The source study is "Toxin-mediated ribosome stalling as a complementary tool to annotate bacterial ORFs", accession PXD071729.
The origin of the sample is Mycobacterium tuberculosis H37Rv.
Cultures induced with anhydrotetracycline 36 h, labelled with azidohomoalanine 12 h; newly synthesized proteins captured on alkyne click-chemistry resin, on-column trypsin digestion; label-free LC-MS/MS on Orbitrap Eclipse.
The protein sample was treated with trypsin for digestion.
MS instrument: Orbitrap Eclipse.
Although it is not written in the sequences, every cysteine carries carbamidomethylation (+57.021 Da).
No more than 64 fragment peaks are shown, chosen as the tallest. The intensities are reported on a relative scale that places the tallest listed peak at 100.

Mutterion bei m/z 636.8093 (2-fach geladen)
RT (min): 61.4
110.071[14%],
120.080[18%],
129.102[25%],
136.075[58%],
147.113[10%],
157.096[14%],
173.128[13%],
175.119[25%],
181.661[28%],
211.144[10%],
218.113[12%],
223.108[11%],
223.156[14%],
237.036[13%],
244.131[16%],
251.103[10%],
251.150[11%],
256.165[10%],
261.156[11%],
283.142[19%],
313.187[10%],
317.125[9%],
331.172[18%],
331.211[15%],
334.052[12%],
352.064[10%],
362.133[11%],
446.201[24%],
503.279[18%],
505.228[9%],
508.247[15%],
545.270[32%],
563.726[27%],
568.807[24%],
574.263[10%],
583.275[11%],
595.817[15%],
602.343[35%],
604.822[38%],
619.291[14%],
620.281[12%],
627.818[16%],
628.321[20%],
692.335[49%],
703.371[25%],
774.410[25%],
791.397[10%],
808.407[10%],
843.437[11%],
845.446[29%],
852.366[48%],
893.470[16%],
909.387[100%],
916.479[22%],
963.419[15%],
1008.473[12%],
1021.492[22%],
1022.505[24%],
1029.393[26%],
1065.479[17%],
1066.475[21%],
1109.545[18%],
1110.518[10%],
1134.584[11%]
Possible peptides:
1) YSEYQVLEGGK	confident
Theoretical neutral mass: 1271.6034 Da; Share of listed intensity explained: 21%; Backbone bonds with an ion: 7 of 10; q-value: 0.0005; Protein: Conserved protein (Rv3718c, I6XI16); Protein positions: 38-48; Taxon: Mycobacterium tuberculosis; Cleavage: one end was not made by the enzyme; Order taken from the database: Y4-Q5, L7-E8
Labelled peaks: 129.102 = y1-H2O, 136.075 = imm. Y, 147.113 = y1, 223.108 = a2, 244.131 = y3-NH3, 251.103 = b2, 261.156 = y3, 362.133 = b3-H2O, 503.279 = y5, 602.343 = y6, 893.470 = y8, 1022.505 = y9, 1109.545 = y10